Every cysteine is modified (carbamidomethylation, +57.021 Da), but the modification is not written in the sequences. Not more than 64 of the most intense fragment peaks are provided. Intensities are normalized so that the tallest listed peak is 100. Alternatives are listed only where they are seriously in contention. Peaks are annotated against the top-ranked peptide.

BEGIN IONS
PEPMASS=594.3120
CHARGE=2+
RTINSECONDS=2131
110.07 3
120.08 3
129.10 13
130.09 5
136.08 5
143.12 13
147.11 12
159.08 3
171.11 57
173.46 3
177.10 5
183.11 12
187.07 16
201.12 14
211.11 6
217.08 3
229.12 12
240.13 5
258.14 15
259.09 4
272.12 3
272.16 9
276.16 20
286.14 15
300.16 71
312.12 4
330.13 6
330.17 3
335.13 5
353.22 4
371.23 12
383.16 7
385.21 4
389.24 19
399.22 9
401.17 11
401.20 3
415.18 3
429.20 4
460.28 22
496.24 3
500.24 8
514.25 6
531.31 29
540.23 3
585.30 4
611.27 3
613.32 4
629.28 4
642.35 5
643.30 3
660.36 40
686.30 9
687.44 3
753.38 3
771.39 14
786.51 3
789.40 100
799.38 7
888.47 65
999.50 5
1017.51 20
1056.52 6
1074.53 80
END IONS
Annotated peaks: {"y1+ +K": 147.11, "y2+ +E": 276.16, "y3+ +I": 389.24, "y4+ +A": 460.28, "y5+ +A": 531.31, "y6+ +E": 660.36, "y7+ +E": 789.40, "y8+ +V": 888.47, "y9+ +E": 1017.51, "y10+ +G": 1074.53, "b2+ +LG": 171.11, "b3+ +E": 300.16, "b4+ +V": 399.22, "b8+": 799.38, "y1-H2O+": 129.10, "y1-NH3+": 130.09, "y2-H2O+": 258.14, "y3-H2O+": 371.23, "y6-H2O+": 642.35, "y7-H2O+": 771.39, "y9-H2O+": 999.50, "y10-H2O+": 1056.52, "a2+": 143.12, "a3+": 272.16, "precursor-H2O++": 585.30, "int GE-CO": 159.08, "int GE": 187.07, "int EV-CO": 201.12, "int EV-H2O": 211.11, "int EV": 229.12, "int EE": 259.09, "int EAA": 272.12, "int GEV": 286.14, "int EEA-H2O": 312.12, "int EEA": 330.13, "int EAAI": 385.21, "int EEAA": 401.17, "int GEVE": 415.18, "int VEEA": 429.20}
Candidates, best first:
1. LGEVEEAAIEK: 99%
Modifications: none; Molecular formula: C51H86N12O20; Theoretical neutral mass: 1186.6081 Da; Bond coverage: 10 of 10; Protein: Phosphoglucosamine mutase (glmM, A0AA86DYH1); Residues: 135-145

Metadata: Species listed for the study: Sulfurospirillum multivorans and Sulfurospirillum cavolei NBRC 109482. Sample conditions: material: cells; extract: crude extract, short SDS gel cleanup. Cleavage enzyme: trypsin. Spectra from Orbitrap Fusion, fragmentation method HCD.